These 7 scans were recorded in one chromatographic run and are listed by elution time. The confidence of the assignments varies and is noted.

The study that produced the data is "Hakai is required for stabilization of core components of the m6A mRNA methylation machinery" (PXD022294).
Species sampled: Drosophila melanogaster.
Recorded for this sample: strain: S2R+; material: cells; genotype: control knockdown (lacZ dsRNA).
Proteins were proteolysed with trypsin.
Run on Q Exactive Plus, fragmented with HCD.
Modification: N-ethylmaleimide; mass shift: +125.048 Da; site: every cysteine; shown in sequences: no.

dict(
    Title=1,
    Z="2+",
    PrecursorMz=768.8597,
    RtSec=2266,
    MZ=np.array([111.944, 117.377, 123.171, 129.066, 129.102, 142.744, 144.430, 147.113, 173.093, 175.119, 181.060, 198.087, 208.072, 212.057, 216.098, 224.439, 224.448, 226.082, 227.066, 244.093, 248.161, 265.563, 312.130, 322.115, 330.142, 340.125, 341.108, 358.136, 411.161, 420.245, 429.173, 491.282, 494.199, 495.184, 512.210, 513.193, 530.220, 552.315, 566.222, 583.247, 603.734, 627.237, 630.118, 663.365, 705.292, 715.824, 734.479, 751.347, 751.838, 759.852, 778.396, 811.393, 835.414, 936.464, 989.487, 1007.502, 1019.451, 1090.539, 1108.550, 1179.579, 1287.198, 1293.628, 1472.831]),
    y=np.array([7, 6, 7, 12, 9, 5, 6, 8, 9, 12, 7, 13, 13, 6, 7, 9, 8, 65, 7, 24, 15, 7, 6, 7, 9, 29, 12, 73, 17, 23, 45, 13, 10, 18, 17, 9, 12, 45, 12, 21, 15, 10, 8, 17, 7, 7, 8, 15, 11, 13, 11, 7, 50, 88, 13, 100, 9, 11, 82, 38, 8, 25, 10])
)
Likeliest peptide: [Acetyl]-NSNATATGDATATATK
Confidence: fairly confident
Share of listed intensity explained: 73%
Protein: Protein clueless (clu, A1ZAB5)
Fragment annotation:
y1: 147.113
y2: 248.161
y4: 420.245
y5: 491.282
y7: 663.365
y8: 778.396
y9: 835.414
y10: 936.464
y11: 1007.502
y12: 1108.550
y13: 1179.579
y14: 1293.628
b2: 244.093
b3: 358.136
b4: 429.173
b5: 530.220
y1-H2O: 129.102
y11-H2O: 989.487
y12-H2O: 1090.539
b2-H2O: 226.082
b2-NH3: 227.066
b3-H2O: 340.125
b3-NH3: 341.108
b4-H2O: 411.161
b5-H2O: 512.210
b5-NH3: 513.193
b6-H2O: 583.247
a1: 129.066
a2: 216.098
a3: 330.142
precursor-H2O++: 759.852
int AT: 173.093

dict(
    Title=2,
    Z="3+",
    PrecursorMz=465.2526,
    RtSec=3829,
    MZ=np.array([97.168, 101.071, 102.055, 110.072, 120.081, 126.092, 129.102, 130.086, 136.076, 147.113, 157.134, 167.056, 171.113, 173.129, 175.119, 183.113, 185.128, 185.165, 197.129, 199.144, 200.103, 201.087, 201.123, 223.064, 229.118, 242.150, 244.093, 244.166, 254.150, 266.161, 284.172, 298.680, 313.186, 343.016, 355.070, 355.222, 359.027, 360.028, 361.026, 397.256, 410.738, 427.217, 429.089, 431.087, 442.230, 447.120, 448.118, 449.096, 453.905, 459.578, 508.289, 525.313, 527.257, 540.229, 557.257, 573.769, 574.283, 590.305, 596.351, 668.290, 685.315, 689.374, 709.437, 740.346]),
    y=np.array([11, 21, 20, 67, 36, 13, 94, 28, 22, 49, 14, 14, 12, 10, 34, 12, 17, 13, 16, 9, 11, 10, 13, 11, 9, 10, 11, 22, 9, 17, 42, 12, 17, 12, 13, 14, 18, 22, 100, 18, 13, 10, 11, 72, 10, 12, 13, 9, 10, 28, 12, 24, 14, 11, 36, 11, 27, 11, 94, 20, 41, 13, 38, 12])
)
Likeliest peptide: [Acetyl]-KAAEDQLAQIHK
Confidence: fairly confident
Share of listed intensity explained: 56%
Protein: GH01576p (msk, Q86NK4)
Fragment annotation:
y1: 147.113
y2: 284.172
y3: 397.256
y4: 525.313
y5: 596.351
y5++: 298.680
y6: 709.437
y6++: 355.222
b1: 171.113
b2: 242.150
b3: 313.186
b4: 442.230
b5: 557.257
b6: 685.315
y1-H2O: 129.102
y1-NH3: 130.086
y2-H2O: 266.161
y4-NH3: 508.289
y7-NH3++: 410.738
b5-NH3: 540.229
b6-NH3: 668.290
precursor-NH3+++: 459.578
int LA-CO: 157.134
int LA: 185.128
int AQ: 200.103
int AE: 201.087
int DQ: 244.093
immonium Q: 101.071
immonium E: 102.055
immonium H: 110.072

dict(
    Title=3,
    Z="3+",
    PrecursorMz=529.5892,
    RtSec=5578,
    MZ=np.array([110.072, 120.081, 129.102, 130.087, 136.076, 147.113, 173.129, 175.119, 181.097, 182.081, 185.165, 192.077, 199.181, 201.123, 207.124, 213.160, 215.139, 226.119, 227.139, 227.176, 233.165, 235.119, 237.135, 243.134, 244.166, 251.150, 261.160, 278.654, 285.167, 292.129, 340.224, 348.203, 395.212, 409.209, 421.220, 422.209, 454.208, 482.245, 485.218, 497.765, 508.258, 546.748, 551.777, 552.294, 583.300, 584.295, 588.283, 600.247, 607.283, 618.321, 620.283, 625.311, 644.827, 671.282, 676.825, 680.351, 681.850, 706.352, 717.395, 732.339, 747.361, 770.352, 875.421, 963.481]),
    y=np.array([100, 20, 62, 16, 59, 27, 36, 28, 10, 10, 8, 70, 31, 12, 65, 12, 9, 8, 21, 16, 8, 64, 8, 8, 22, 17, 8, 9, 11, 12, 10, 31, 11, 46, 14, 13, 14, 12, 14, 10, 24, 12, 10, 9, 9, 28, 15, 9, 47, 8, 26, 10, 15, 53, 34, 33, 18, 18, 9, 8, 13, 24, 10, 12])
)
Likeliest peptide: [Delta:H(2)C(2)]-AHIFGQHVADYM[Oxidation]R
Confidence: fairly confident
Share of listed intensity explained: 59%
Protein: Large ribosomal subunit protein uL18 (RpL5, Q9W5R8)
Fragment annotation:
y1: 175.119
y3: 485.218
y4: 600.247
y5: 671.282
y6: 770.352
y7++: 454.208
y9++: 546.748
y10++: 620.283
y11++: 676.825
b2: 235.119
b3: 348.203
b5: 552.294
b6: 680.351
b7++: 409.209
b10++: 551.777
y3-CH4SO: 421.220
y5-CH4SO: 607.283
y6-CH4SO: 706.352
y7-CH4SO++: 422.209
y10-CH4SO++: 588.283
y11-CH4SO++: 644.827
a2: 207.124
precursor-CH4SO+++: 508.258
int IF-CO: 233.165
int HV: 237.135
int HI: 251.150
int IF: 261.160
immonium H: 110.072
immonium F: 120.081
immonium Y: 136.076

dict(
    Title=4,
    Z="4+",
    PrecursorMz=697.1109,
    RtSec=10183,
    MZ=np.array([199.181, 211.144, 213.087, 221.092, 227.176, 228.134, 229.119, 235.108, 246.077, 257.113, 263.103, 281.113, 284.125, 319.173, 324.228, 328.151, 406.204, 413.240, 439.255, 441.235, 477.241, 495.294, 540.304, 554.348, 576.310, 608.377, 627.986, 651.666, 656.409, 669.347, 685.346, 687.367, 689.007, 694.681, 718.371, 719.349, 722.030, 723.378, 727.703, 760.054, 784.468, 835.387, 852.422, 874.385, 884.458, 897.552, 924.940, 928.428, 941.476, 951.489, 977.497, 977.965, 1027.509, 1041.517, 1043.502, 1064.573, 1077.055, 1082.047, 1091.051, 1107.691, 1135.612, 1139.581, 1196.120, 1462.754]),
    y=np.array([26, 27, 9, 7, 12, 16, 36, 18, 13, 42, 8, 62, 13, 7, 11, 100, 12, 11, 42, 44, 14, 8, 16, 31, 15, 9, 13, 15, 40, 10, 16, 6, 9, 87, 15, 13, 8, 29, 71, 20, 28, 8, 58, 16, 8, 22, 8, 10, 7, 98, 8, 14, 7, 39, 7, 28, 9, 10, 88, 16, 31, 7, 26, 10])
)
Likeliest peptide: IIEEQKLHEQDVPAHNAEVPLLDF at M+1
Confidence: fairly confident
Share of listed intensity explained: 37%
Protein: 205 kDa microtubule-associated protein (Map205, P23226)
Fragment annotation:
y2: 281.113
b2: 227.176
b12: 1462.754
b15++: 884.458
b16++: 941.476
b16+++: 627.986
b17+++: 651.666
b18++: 1041.517
b18+++: 694.681
b19++: 1091.051
b19+++: 727.703
b20++: 1139.581
b20+++: 760.054
b21++: 1196.120
y2-H2O: 263.103
b19-H2O++: 1082.047
a2: 199.181
int PLL: 324.228
int EVPL: 439.255

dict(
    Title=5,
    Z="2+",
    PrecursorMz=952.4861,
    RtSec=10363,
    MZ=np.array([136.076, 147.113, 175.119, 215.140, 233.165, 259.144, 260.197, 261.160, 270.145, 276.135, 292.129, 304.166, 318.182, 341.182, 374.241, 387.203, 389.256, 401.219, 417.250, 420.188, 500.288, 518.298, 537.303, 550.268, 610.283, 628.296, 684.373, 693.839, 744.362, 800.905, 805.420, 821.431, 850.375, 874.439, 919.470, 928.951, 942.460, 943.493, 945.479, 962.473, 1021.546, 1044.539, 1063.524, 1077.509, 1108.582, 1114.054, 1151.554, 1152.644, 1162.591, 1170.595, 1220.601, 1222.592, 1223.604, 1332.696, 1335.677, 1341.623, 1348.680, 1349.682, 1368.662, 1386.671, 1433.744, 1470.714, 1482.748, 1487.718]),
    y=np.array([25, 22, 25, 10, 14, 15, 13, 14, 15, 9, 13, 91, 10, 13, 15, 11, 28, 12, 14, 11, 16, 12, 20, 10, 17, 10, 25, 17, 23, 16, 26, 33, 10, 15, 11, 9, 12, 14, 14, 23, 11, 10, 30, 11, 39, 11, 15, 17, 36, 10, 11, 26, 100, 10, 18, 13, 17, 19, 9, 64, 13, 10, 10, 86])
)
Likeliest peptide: VGFITYN[Deamidated]STVHFYNIK
Confidence: confident
Share of listed intensity explained: 57%
Protein: Secretory 24CD, isoform C (Sec24CD, M9PC99)
Fragment annotation:
y1: 147.113
y2: 260.197
y3: 374.241
y4: 537.303
y5: 684.373
y6: 821.431
y8: 1021.546
y9: 1108.582
y10: 1223.604
y11: 1386.671
y11++: 693.839
y12: 1487.718
y12++: 744.362
y13++: 800.905
y14++: 874.439
b3: 304.166
b4: 417.250
b5: 518.298
b11: 1220.601
y11-H2O: 1368.662
b5-H2O: 500.288
a4: 389.256
int IT: 215.140
int FI-CO: 233.165
int FI: 261.160
int GFI: 318.182
immonium Y: 136.076

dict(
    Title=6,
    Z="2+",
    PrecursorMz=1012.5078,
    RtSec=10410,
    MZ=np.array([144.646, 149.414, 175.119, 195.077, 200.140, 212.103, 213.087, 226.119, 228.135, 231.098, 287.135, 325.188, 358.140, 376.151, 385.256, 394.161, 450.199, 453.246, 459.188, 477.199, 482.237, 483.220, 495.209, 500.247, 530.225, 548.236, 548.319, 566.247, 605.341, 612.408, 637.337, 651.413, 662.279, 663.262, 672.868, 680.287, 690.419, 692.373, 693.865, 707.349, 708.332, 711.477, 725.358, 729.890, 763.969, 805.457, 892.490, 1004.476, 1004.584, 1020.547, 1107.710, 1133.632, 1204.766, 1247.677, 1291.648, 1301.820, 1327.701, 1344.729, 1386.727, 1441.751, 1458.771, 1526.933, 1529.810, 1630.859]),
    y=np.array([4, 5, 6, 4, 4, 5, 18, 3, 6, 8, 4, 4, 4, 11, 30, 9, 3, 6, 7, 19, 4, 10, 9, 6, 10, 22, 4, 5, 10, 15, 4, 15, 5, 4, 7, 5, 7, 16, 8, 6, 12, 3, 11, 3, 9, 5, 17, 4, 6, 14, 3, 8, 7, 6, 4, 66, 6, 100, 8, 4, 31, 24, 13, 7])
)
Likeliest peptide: [Acetyl]-TSYTANPNLQSLSGYPLR
Confidence: leaning
Fragment annotation:
y1: 175.119
y3: 385.256
y4: 548.319
y5: 605.341
y6: 692.373
y7: 805.457
y8: 892.490
y9: 1020.547
y10: 1133.632
y11: 1247.677
y12: 1344.729
y12++: 672.868
y13: 1458.771
y13++: 729.890
y14: 1529.810
y15: 1630.859
b2: 231.098
b3: 394.161
b4: 495.209
b5: 566.247
b6: 680.287
b9: 1004.476
y12-NH3: 1327.701
y13-NH3: 1441.751
b2-H2O: 213.087
b3-H2O: 376.151
b4-H2O: 477.199
b5-H2O: 548.236
b6-H2O: 662.279
b6-NH3: 663.262
int NL-CO: 200.140
int NP: 212.103
int NL: 228.135
int TAN: 287.135
int PNL: 325.188
int YTAN: 450.199
int PNLQ: 453.246

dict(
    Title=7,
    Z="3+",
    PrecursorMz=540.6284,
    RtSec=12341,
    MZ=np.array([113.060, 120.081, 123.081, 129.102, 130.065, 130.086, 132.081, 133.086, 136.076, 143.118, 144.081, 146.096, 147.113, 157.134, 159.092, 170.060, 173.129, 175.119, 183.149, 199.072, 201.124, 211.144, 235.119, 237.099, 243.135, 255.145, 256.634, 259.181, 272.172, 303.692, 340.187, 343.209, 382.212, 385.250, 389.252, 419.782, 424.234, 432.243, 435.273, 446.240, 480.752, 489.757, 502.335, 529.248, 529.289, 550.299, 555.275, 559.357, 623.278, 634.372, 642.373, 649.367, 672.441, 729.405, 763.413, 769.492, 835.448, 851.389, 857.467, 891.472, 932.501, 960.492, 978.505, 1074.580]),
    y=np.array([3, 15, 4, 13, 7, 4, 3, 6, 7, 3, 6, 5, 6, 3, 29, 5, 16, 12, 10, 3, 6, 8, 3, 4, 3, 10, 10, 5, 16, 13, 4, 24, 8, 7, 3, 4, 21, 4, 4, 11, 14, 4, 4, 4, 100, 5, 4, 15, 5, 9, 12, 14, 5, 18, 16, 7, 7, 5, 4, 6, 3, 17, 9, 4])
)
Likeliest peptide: [Delta:H(2)C(2)]-LFHPLEQSIWAPR
Confidence: leaning
Fragment annotation:
y1: 175.119
y2: 272.172
y3: 343.209
y4: 529.289
y5: 642.373
y6: 729.405
y7: 857.467
y9++: 550.299
b3: 424.234
b5: 634.372
b6: 763.413
b6++: 382.212
b7: 891.472
b7++: 446.240
b8: 978.505
b8++: 489.757
y2-NH3: 255.145
y4-NH3++: 256.634
b8-H2O: 960.492
b8-H2O++: 480.752
a2: 259.181
int SI-CO: 173.129
int PL-CO: 183.149
int SI: 201.124
int PL: 211.144
int HP: 235.119
int LE: 243.135
int PLE: 340.187
int PLEQS: 555.275
immonium F: 120.081
immonium W: 159.092